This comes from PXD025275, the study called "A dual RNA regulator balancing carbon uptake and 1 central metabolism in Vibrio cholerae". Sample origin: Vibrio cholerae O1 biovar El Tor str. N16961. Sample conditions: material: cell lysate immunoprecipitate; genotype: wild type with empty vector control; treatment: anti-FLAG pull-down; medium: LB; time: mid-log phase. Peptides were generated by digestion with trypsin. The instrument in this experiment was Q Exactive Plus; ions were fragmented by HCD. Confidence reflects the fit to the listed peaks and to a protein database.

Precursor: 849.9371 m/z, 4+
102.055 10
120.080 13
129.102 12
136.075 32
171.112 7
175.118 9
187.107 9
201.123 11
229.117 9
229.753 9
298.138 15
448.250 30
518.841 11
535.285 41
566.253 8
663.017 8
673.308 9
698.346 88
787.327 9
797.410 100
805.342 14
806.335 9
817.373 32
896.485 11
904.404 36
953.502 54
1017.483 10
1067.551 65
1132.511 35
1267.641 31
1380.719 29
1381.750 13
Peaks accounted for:
| m/z | ion |
|---|---|
| 175.118 | y1 +R |
| 448.250 | y4 +SSV |
| 535.285 | y5 +S |
| 698.346 | y6 +Y |
| 797.410 | y7 +V |
| 896.485 | y8 +V |
| 953.502 | y9 +G |
| 1067.551 | y10 +N |
| 1267.641 | y12 +SL |
| 187.107 | b2 +VS |
| 805.342 | b8 |
| 904.404 | b9 +V |
| 1017.483 | b10 +I |
| 1132.511 | b11 +D |
| 298.138 | b3-H2O |
| 787.327 | b8-H2O |
| 171.112 | int. IG |
| 201.123 | int. IS |
| 229.117 | int. ID |
| 102.055 | E immonium |
| 136.075 | Y immonium |
Interpretation: VSEPTGSM[Oxidation]VIDIGGGTTEVAVISLNGVVYSSSVR [90%]
PTMs: oxidation on M8; Chemical formula: C145H242N38O53S; Monoisotopic mass: 3395.7130 Da; Error: +1.8 ppm; Explained intensity: 80%; From protein: Cell shape-determining protein MreB (mreB, H9L4S9); Protein's organism: Vibrio cholerae; Order not shown by the fragments: V1-S2, E3-M8, I12-I22, S23-L24, S31-V33